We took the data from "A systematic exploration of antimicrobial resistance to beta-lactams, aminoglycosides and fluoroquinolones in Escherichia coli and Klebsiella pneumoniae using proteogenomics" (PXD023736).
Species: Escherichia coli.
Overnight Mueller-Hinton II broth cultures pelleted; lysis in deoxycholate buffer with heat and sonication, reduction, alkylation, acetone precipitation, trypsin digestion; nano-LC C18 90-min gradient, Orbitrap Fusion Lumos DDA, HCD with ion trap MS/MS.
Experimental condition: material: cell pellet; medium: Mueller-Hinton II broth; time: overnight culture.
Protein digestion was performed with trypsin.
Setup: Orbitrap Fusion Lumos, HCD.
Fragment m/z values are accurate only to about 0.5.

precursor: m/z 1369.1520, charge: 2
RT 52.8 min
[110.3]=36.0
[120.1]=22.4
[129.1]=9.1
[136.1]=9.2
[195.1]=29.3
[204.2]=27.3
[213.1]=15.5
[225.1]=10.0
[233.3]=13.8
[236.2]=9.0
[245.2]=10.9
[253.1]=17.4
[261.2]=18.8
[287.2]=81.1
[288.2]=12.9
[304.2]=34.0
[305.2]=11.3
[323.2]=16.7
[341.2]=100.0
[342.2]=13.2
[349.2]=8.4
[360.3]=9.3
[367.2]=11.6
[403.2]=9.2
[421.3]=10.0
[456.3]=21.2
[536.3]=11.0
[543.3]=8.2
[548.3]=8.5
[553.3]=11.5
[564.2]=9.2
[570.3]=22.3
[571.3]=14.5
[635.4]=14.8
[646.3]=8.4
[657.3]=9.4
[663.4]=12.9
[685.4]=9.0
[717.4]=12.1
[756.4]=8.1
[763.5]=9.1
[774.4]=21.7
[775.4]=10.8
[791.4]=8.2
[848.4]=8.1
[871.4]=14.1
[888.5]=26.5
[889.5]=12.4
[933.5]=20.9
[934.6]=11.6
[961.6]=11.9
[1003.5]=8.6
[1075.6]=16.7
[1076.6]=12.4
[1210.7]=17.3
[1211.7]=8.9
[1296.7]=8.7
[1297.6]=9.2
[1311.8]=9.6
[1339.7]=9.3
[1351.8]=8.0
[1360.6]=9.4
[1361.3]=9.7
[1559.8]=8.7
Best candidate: FRPYVGAGINYTTFFDNGFNDHGK
Match confidence: probable
Next best: none
Calculated mass: 2736.2721 Da
Precursor mass error: +6.3 ppm
Backbone bonds with an ion: 17 of 23
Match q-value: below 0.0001
Protein match: Outer membrane protein W (ompW, P0A915)
Protein positions: 117-140
Species: Escherichia coli
Observed mass: 2736.289 Da
Fragment ions: 110.3 = immonium H | 129.1 = y1-H2O | 136.1 = immonium Y | 204.2 = y2 | 287.2 = b2-NH3 | 304.2 = b2 | 323.2 = y3-H2O | 341.2 = y3 | 456.3 = y4 | 536.3 = a4 | 553.3 = y5-NH3 | 564.2 = b4 | 570.3 = y5 | 635.4 = a5 | 646.3 = b5-NH3 | 663.4 = b5 | 717.4 = y6 | 756.4 = y7-H2O | 763.5 = a7 | 774.4 = y7 | 775.4 = y7 isotope | 791.4 = b7 | 848.4 = b8 | 871.4 = y8-NH3 | 888.5 = y8 | 889.5 = y8 isotope | 933.5 = a9 | 961.6 = b9 | 1003.5 = y9 | 1075.6 = b10 | 1076.6 = b10 isotope | 1210.7 = a11 | 1297.6 = y11 | 1339.7 = b12 | 1559.8 = a14